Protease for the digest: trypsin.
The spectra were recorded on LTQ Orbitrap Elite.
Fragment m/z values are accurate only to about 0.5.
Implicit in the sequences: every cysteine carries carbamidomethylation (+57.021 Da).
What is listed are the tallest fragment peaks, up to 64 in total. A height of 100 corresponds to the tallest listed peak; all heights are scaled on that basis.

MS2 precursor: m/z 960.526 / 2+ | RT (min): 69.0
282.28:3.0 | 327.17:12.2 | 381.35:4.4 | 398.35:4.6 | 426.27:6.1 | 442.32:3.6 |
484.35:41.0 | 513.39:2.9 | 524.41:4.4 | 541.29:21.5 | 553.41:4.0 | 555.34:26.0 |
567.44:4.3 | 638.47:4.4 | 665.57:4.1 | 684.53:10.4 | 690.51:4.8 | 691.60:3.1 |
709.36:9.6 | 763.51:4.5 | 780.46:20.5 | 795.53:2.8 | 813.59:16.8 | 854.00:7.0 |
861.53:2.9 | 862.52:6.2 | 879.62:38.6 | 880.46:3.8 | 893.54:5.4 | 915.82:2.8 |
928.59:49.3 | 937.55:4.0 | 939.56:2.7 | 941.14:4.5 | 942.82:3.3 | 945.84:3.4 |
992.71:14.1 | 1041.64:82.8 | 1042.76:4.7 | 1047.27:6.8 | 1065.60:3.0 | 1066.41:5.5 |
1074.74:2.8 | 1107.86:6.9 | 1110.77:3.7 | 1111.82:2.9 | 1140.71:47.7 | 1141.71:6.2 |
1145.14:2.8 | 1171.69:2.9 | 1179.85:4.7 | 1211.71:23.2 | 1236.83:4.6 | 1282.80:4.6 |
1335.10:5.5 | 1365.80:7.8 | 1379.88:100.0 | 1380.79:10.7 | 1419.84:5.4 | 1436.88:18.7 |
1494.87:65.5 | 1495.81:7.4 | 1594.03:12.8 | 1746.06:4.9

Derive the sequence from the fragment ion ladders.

For the precursor at m/z 960.526 in charge state 2+, the neutral mass is 1919.037 Da.

For the y series, read from the C-terminus and start from water plus a proton (19.018):
y 484.35: +465.33 = a gap, not read here
y 555.34: +70.99 = A
y 684.53: +129.19 = E
y 813.59: +129.06 = E
y 928.59: +115.00 = D
y 1041.64: +113.05 = L/I
y 1140.71: +99.07 = V
y 1211.71: +71.00 = A
y 1282.80: +71.09 = A
y 1379.88: +97.08 = P
y 1494.87: +114.99 = D
y 1594.03: +99.16 = V
From the last y ion up to MH+: 326.01 = maybe Y + Y

Here is the b series, read from the N-terminus and starting from a proton (1.007):
b 327.17: +326.16 = maybe Y + Y
b 426.27: +99.10 = V
b 541.29: +115.02 = D
b 638.47: +97.18 = P
b 709.36: +70.89 = A
b 780.46: +71.10 = A
b 879.62: +99.16 = V
b 992.71: +113.09 = L/I
b 1236.83: +244.12 = a gap that may be D + E, or F + P, or L/I + M, or M(+15.99) + P (this step gives no order)
b 1365.80: +128.97 = E
b 1436.88: +71.08 = A
b 1746.06: +309.18 = a gap, not read here
Gap between the last b ion and the whole peptide (MH+, less water): 155.97 = R

That gives [gap 326.16]VDPAAVLDEEA[gap 309.18]R; these steps do not settle the rest. Any L could be I.

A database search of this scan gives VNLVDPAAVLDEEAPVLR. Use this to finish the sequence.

- VNL: calculated 326.195, observed 326.16
- PVL: calculated 309.205, observed 309.18
Whole peptide: calculated 1919.036 Da, measured 1919.037.

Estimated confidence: near certain, 99%
Explained peaks: 484.35 -> y4+; 555.34 -> y5+; 684.53 -> y6+; 813.59 -> y7+; 928.59 -> y8+; 1041.64 -> y9+; 1140.71 -> y10+; 1211.71 -> y11+; 1282.80 -> y12+; 1379.88 -> y13+; 690.51 -> y13++; 1494.87 -> y14+; 1594.03 -> y15+; 854.00 -> y16++; 327.17 -> b3+; 426.27 -> b4+; 541.29 -> b5+; 638.47 -> b6+; 709.36 -> b7+; 780.46 -> b8+; 879.62 -> b9+; 992.71 -> b10+; 1236.83 -> b12+; 1365.80 -> b13+; 1436.88 -> b14+; 1746.06 -> b17+; 795.53 -> y7-H2O+; 524.41 -> b5-NH3+; 763.51 -> b8-NH3+; 861.53 -> b9-H2O+; 862.52 -> b9-NH3+; 1419.84 -> b14-NH3+; 398.35 -> a4+; 513.39 -> a5+; 880.46 -> b9+ M+1; 1042.76 -> y9+ M+1; 1141.71 -> y10+ M+1; 1380.79 -> y13+ M+1; 1495.81 -> y14+ M+1